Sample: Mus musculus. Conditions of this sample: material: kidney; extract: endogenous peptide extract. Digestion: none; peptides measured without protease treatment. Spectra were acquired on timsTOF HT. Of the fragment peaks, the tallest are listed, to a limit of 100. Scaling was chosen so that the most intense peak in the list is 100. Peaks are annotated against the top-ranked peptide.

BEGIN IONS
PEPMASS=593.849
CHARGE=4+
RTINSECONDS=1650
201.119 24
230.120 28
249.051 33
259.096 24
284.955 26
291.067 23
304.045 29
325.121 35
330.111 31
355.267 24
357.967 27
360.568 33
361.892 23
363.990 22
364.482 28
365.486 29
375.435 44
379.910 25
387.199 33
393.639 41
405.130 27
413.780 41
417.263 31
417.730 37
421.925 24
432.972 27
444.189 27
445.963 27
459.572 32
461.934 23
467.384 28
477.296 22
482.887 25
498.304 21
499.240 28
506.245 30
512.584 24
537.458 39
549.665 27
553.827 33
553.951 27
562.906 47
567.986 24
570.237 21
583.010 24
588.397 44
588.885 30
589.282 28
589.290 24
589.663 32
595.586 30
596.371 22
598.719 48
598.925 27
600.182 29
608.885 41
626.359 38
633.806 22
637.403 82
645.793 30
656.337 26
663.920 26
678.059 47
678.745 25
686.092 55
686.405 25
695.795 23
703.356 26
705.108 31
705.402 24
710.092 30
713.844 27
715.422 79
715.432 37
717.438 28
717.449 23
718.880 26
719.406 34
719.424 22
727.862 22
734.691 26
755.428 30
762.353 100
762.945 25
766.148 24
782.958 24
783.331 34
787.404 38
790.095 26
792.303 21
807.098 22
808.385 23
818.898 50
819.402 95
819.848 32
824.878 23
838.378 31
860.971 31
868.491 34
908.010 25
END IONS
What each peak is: y6 637.403 | y11 2+ 588.397 | y13 2+ 717.438 | y16 3+ 583.010 | y19 3+ 715.422 | b4 498.304 | b5 626.359 | b15 2+ 868.491 | b6-H2O 705.402 | b16-H2O 2+ 908.010
Assignment: DIIRQPSEEEIIKLAPPPKKA, good, 90%
PTMs: none | Molecular formula: C107H182N28O32 | Monoisotopic mass: 2371.3475 Da | Intensity explained: 13% | Cleavages seen: 6 of 20 | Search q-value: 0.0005 | Precursor neutral mass: 2371.367 Da | Order taken from the database: D1-I2, I3-R4, P6-E8, I11-A15, P16-A21